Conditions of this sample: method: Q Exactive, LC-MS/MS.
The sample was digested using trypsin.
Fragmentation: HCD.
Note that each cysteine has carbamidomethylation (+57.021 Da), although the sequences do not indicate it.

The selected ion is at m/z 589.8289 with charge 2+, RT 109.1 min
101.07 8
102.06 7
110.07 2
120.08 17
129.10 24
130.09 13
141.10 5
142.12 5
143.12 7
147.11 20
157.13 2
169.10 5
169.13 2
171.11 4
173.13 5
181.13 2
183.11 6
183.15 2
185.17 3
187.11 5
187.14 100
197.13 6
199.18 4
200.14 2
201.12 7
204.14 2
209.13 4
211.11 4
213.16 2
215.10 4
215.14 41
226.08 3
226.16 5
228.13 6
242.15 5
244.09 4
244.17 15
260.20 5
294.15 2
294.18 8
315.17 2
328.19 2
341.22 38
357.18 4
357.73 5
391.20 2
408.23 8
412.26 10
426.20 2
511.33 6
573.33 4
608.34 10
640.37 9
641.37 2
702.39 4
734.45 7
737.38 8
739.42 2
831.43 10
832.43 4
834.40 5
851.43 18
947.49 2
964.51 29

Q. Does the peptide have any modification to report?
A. No, there is none to report.

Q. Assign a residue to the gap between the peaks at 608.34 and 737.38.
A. Subtraction gives 129.04, which matches the residue mass of glutamate (E) (129.04).

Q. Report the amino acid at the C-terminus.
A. K, that is, lysine.

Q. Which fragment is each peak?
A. 147.11 = y1+; 294.18 = y2+; 408.23 = y3+; 608.34 = y5+; 737.38 = y6+; 851.43 = y7+; 964.51 = y8+; 215.14 = b2+; 129.10 = y1-H2O+; 130.09 = y1-NH3+; 391.20 = y3-NH3+; 834.40 = y7-NH3+; 947.49 = y8-NH3+; 197.13 = b2-H2O+; 187.14 = a2+; 173.13 = int(SL-CO); 183.11 = int(SL-H2O); 200.14 = int(IN-CO); 201.12 = int(SL); 226.08 = int(NE-H2O); 228.13 = int(IN); 244.09 = int(NE); 315.17 = int(SLN); 341.22 = int(IIN); 357.18 = int(INE); 102.06 = Imm-E; 120.08 = Imm-F

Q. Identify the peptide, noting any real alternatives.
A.
- TIINESLNFK 99%